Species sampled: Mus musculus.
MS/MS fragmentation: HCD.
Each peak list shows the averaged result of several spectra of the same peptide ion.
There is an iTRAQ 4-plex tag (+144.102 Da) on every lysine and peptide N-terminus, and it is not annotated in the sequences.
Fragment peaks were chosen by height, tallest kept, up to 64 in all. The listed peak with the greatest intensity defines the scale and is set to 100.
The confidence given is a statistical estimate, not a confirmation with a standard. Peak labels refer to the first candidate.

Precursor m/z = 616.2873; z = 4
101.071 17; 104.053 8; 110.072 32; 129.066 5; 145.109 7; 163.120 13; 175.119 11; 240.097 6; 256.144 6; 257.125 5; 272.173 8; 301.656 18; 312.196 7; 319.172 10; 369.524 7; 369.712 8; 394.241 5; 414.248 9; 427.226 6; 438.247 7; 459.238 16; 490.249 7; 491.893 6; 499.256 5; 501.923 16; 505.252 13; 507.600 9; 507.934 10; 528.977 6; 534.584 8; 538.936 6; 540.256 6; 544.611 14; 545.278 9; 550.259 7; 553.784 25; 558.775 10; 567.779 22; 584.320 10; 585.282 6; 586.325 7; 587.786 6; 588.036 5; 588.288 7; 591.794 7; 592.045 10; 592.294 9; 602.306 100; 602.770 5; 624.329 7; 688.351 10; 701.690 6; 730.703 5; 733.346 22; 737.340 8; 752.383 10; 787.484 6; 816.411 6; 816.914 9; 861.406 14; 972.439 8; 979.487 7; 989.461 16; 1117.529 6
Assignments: [(101.071, "immonium Q"), (104.053, "immonium M"), (110.072, "immonium H"), (145.109, "whole tag"), (175.119, "y1"), (257.125, "QQ internal"), (301.656, "y5²⁺"), (312.196, "b3-H3PO4²⁺"), (319.172, "y3"), (369.712, "b4-H3PO4²⁺"), (427.226, "b5-H3PO4²⁺"), (491.893, "b10³⁺"), (499.256, "b7-H3PO4²⁺"), (505.252, "y4"), (534.584, "b11³⁺"), (550.259, "y9-H2O²⁺"), (567.779, "b8-H3PO4²⁺"), (585.282, "y5-NH3"), (591.794, "parent-H3PO4⁴⁺"), (592.045, "parent-H3PO4⁴⁺+i"), (592.294, "parent-H3PO4⁴⁺+2i"), (602.306, "y5"), (624.329, "b9-H3PO4²⁺"), (688.351, "b10-H3PO4²⁺"), (733.346, "y6"), (737.340, "b10²⁺"), (752.383, "b11-H3PO4²⁺"), (816.411, "b12-H3PO4²⁺"), (816.914, "b12-H3PO4²⁺+i"), (861.406, "y7"), (972.439, "y8-NH3"), (989.461, "y8"), (1117.529, "y9")]
Top hit: HKS(+79.97)DDGSHLQQQMPWGSR (0.98)
Calculated mass: 2461.1202 Da; Intensity explained: 62%; Cleavages seen: 8 of 17; Residues whose order the peaks leave open: H1-L9, G16-S17